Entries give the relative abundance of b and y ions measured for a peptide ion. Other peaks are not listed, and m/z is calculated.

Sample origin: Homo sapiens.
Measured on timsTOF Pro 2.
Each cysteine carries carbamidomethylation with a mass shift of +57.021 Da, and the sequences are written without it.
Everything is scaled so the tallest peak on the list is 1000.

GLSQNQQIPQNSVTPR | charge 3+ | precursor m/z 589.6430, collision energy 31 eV
```text
373.219, 373 (y3)
386.203, 194 (b4)
401.214, 477 (y7^2)
449.741, 558 (y8^2)
472.288, 549 (y4)
500.246, 351 (b5)
506.283, 401 (y9^2)
559.320, 492 (y5)
628.305, 483 (b6)
673.363, 909 (y6)
756.363, 429 (b7)
801.421, 420 (y7)
855.450, 313 (y15^2)
869.448, 310 (b8)
898.474, 1000 (y8)
1139.617, 495 (y10)
```

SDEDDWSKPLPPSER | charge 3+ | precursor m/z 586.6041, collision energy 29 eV
```text
293.153, 1000 (y5^2)
398.222, 741 (y7^2)
447.136, 494 (b4)
462.269, 506 (y8^2)
488.246, 541 (y4)
505.785, 622 (y9^2)
530.715, 456 (b9^2)
562.163, 745 (b5)
585.299, 803 (y5)
587.257, 652 (b10^2)
598.825, 208 (y10^2)
656.338, 645 (y11^2)
698.383, 305 (y6)
713.852, 506 (y12^2)
748.242, 618 (b6)
778.373, 699 (y13^2)
795.436, 583 (y7)
835.274, 676 (b7)
923.531, 463 (y8)
963.369, 104 (b8)
1010.563, 344 (y9)
1060.422, 317 (b9)
1173.506, 436 (b10)
```

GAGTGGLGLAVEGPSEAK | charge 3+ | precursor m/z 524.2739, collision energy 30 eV
```text
287.135, 275 (b4)
294.653, 432 (y6^2)
344.156, 222 (b5)
347.193, 184 (y3)
359.174, 541 (y7^2)
401.178, 301 (b6)
434.225, 460 (y4)
531.277, 283 (y5)
571.283, 336 (b8)
588.299, 639 (y6)
684.367, 354 (b9)
717.341, 1000 (y7)
755.405, 222 (b10)
816.410, 460 (y8)
854.473, 318 (b11)
887.447, 139 (y9)
1000.531, 250 (y10)
```

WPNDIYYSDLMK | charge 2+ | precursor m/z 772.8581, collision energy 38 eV
```text
391.237, 774 (y3)
398.182, 780 (b3)
506.264, 1000 (y4)
513.209, 854 (b4)
593.296, 915 (y5)
626.293, 988 (b5)
756.360, 939 (y6)
789.357, 768 (b6)
919.423, 933 (y7)
1032.507, 921 (y8)
1147.534, 463 (y9)
1154.479, 451 (b9)
1261.577, 323 (y10)
1358.630, 945 (y11)
```

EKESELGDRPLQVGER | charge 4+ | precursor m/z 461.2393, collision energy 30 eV
```text
361.183, 322 (y3)
460.251, 468 (y4)
474.219, 202 (b4)
477.778, 294 (y8^2)
522.751, 208 (b9^2)
535.291, 233 (y9^2)
563.802, 1000 (y10^2)
571.278, 411 (b10^2)
588.310, 292 (y5)
603.262, 259 (b5)
620.344, 581 (y11^2)
627.820, 417 (b11^2)
798.447, 277 (y7)
```

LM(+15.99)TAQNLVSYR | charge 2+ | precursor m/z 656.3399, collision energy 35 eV
```text
425.214, 956 (y3)
433.212, 823 (b4)
879.468, 947 (y7)
950.505, 566 (y8)
974.498, 947 (b9)
1051.553, 1000 (y9)
```

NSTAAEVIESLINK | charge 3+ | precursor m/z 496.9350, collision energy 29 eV
```text
374.240, 610 (y3)
445.204, 370 (b5)
574.247, 1000 (b6)
574.356, 445 (y5)
673.315, 630 (b7)
703.398, 665 (y6)
816.483, 540 (y7)
```

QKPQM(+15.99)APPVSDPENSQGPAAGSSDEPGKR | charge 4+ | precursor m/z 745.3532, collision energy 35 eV
```text
350.676, 652 (b6^2)
497.263, 494 (b9^2)
586.289, 708 (y12^2)
598.292, 700 (b11^2)
646.819, 661 (b12^2)
700.345, 318 (b6)
701.358, 481 (y6)
779.366, 1000 (y16^2)
788.390, 528 (y7)
797.397, 583 (b7)
892.414, 558 (y18^2)
932.443, 446 (y9)
949.927, 515 (y19^2)
993.443, 687 (y20^2)
993.519, 240 (b9)
1003.480, 305 (y10)
1074.517, 558 (y11)
1091.504, 777 (y22^2)
1171.570, 249 (y12)
1195.578, 601 (b11)
```

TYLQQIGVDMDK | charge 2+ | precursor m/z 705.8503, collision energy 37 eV
```text
378.202, 618 (b3)
393.180, 776 (y3)
508.207, 541 (y4)
607.276, 759 (y5)
634.320, 1000 (b5)
664.297, 847 (y6)
777.381, 835 (y7)
905.440, 312 (y8)
1033.498, 559 (y9)
1146.582, 512 (y10)
```